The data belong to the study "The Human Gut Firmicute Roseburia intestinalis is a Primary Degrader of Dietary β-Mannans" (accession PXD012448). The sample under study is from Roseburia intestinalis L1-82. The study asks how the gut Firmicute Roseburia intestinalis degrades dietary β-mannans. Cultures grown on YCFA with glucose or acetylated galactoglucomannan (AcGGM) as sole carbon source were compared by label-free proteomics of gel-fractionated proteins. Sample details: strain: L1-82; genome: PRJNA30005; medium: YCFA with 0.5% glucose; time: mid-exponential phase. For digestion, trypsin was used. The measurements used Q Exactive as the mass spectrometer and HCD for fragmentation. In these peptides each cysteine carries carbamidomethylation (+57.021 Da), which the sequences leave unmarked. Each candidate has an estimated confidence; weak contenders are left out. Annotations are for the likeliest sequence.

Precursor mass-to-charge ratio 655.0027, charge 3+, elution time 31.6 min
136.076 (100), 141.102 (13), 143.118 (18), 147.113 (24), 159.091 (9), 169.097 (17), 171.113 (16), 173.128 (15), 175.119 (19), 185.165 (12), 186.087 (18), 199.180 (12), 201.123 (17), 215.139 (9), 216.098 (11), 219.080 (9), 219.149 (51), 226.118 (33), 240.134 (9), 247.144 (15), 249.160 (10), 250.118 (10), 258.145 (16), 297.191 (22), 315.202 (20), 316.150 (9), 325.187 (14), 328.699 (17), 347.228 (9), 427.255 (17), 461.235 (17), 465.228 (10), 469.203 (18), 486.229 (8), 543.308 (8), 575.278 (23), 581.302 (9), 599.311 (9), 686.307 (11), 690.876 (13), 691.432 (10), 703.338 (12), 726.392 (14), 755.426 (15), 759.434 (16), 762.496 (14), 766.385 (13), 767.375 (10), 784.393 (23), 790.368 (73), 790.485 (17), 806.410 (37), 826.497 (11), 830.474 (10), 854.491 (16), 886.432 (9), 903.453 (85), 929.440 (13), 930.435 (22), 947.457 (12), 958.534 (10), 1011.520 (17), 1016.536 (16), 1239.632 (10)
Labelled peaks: {"y1 +K": 147.113, "y4 +GQE": 461.235, "y5 +N": 575.278, "y6 +Q": 703.338, "y7 +S": 790.368, "y8 +I": 903.453, "y9 +I": 1016.536, "b5": 486.229, "b6 +L": 599.311, "b8 +AN": 784.393, "b9 +Y": 947.457, "y2-H2O": 258.145, "y6-NH3": 686.307, "y8-NH3": 886.432, "b5-NH3": 469.203, "b6-H2O": 581.302, "b8-H2O": 766.385, "b8-NH3": 767.375, "b9-H2O": 929.440, "b9-NH3": 930.435, "int(GL-CO)": 143.118, "int(GL)": 171.113, "int(IS-CO)": 173.128, "int(QG)": 186.087, "int(IS)": 201.123, "int(SQ)": 216.098, "imm(Y)": 136.076}
ID: QATQGLANYIISQNGQEK - 99%
Molecular formula: C83H135N25O30
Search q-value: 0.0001
Protein: Phosphoglucomutase (pgcA_1, C7G6G9)
Protein positions: 68-85
Protein's organism: Roseburia intestinalis
Stretches of unproven order: Q1-G5, A7-N8, G15-E17